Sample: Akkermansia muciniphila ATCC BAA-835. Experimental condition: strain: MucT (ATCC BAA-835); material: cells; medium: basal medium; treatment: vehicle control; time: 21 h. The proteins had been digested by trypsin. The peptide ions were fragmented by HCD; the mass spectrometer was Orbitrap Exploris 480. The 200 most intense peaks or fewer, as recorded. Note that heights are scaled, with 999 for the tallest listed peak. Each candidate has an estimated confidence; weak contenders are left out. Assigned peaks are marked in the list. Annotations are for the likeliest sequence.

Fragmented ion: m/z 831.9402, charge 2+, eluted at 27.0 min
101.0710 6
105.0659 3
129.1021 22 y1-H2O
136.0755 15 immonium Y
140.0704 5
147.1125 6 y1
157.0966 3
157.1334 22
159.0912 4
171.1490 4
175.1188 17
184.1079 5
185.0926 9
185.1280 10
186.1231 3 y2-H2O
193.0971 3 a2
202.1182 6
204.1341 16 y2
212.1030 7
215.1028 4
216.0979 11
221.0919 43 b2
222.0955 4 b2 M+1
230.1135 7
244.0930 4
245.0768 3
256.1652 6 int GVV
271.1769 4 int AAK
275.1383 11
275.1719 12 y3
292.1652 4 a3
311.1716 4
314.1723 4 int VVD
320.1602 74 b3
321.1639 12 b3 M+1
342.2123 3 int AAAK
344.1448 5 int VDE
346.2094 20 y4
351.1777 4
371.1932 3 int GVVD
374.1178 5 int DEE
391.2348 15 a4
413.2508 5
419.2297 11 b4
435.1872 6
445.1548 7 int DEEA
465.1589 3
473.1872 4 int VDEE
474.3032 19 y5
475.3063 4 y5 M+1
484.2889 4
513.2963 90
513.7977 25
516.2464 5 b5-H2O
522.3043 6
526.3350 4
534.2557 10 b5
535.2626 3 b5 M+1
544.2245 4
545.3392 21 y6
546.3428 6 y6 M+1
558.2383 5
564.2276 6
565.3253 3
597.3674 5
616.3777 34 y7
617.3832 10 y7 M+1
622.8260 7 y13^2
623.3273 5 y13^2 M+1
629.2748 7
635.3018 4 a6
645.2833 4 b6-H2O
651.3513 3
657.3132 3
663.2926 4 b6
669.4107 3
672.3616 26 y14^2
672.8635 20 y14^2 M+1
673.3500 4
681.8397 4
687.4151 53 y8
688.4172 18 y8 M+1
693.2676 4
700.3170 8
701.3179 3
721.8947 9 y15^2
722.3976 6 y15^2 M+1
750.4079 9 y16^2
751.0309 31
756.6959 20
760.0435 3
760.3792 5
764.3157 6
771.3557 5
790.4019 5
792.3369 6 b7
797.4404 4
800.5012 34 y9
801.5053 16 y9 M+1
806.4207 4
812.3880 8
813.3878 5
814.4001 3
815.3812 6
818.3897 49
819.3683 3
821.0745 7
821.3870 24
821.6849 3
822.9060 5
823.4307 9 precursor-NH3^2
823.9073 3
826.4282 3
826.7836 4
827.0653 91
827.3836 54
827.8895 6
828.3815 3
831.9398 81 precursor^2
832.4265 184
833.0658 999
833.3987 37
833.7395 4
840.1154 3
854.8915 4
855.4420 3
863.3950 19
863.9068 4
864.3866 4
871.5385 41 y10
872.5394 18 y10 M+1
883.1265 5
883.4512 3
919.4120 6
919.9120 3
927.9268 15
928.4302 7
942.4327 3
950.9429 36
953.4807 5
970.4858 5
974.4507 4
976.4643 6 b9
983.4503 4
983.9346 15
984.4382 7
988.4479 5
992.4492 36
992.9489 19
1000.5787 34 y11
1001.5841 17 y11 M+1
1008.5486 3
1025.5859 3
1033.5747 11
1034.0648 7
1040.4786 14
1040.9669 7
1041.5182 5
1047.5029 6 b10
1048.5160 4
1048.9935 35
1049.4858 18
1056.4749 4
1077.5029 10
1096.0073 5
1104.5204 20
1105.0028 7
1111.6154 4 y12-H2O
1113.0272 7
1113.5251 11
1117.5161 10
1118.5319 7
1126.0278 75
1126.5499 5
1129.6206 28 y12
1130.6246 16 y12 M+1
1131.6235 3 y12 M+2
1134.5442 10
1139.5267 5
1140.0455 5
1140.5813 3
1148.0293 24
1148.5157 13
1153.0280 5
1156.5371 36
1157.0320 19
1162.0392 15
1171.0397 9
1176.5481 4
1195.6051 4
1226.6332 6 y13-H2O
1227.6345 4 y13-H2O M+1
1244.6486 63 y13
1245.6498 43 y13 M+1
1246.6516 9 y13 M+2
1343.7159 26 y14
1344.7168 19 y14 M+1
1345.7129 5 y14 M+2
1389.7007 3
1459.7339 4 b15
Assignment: YGVVDEEALAAAKAAGK
Assignment confidence: 99%
Not ruled out: none
PTMs: none
Formula: C73H119N19O25
Calculated monoisotopic mass: 1661.8625 Da
Cleavages seen: 16 of 16
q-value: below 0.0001
From protein: D-3-phosphoglycerate dehydrogenase (Amuc_0705, B2UQ07)
Organism: Akkermansia muciniphila